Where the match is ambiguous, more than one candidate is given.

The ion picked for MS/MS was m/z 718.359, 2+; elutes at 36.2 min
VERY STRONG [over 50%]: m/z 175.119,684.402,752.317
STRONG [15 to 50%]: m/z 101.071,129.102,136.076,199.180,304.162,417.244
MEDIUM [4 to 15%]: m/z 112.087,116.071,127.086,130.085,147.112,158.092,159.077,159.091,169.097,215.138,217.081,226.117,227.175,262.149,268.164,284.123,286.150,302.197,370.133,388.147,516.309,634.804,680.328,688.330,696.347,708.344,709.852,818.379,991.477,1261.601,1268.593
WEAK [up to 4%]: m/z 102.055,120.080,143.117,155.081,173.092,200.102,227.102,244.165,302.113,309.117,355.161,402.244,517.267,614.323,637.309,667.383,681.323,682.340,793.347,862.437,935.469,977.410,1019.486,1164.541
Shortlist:
#1 TGQSQLDPAVIER with a sodium ion in place of a proton (+21.982 Da) (unlocalised): 0.90
Protein's organism: Phaeodactylum tricornutum
Peak labels: 684.402 = y_6 | 175.119 = y_1 | 752.317 = b_7 | 417.244 = y_3 | 304.162 = y_2 | 101.071 = Imm-Q | 286.150 = y_2-H2O | 709.852 = p-NH3(2+) | 516.309 = y_4 | 158.092 = y_1-NH3 | 1261.601 = b_12 | 112.087 = Imm-R-NH3 | 991.477 = a_10 | 268.164 = internal PAV | 159.077 = b_2 | 169.097 = internal PA | 667.383 = y_6-NH3 | 1019.486 = b_10 | 102.055 = Imm-E

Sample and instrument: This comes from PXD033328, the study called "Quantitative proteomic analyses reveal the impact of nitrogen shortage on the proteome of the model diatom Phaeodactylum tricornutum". The sample was taken from Phaeodactylum tricornutum. Sample details: strain: Pt1 CCMP2561; material: cells; time: 7 days. Enzymatic digestion was performed using trypsin. Run on Q Exactive HF, fragmented with HCD.